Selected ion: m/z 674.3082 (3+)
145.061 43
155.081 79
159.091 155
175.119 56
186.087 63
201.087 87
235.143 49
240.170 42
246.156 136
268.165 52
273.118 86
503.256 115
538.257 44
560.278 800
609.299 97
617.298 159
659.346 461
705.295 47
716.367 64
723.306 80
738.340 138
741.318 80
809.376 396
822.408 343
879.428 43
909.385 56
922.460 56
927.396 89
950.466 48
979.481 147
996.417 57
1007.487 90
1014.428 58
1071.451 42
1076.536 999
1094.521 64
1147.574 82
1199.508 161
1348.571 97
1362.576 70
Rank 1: DYAPW[+31.9898]YVVEGADERYR (prob. 0.35)
What each peak is:
y1 175.119
y5 738.340
y6 809.376
y9 1094.521
b7 927.396
y9-H2O 1076.536
b7-H2O 909.385
Imm-W 159.091

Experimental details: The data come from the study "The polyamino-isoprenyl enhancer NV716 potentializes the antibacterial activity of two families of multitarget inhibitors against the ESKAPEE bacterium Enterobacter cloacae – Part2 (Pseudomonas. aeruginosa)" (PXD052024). Organism of origin: Pseudomonas aeruginosa BWHPSA046. Recorded for this sample: strain: PAO1; material: total cell lysate; extract: streptavidin enrichment of desthiobiotin-clicked proteins. The peptides result from digestion with trypsin. MS instrument: Q Exactive Plus. The software merged each recognised isotope cluster into one peak at charge 1.